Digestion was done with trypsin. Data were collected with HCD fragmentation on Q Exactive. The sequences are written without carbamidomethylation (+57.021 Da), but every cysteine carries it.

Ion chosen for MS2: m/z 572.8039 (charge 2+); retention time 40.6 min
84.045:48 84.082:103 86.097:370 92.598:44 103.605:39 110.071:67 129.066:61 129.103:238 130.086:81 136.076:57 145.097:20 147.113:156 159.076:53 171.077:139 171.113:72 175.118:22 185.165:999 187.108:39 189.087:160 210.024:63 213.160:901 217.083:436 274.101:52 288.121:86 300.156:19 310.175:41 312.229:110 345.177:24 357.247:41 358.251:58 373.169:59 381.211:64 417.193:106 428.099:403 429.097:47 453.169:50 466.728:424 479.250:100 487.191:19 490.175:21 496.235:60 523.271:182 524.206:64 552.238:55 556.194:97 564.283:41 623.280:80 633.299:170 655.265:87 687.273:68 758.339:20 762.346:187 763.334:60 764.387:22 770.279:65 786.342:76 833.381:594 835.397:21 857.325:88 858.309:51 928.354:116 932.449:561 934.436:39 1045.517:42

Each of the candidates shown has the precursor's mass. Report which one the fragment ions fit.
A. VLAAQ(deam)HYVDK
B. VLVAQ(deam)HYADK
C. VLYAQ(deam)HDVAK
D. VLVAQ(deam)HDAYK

Option D. Totals of matched b and y ions: 6 for A, 12 for B, 6 for C and 14 for D.

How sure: high, 99%
Identified fragments:
84.082,imm(K-NH3)
86.097,imm(L/I)
110.071,imm(H)
129.103,y1-H2O
130.086,y1-NH3
136.076,imm(Y)
147.113,y1
171.113,internal VA
185.165,a2
213.160,b2
300.156,internal VAQ(deam)
310.175,y2
312.229,b3
381.211,y3
417.193,y7++
466.728,y8++
487.191,internal HDAY
496.235,y4
523.271,y9++
633.299,y5
762.346,y6
764.387,b7
833.381,y7
932.449,y8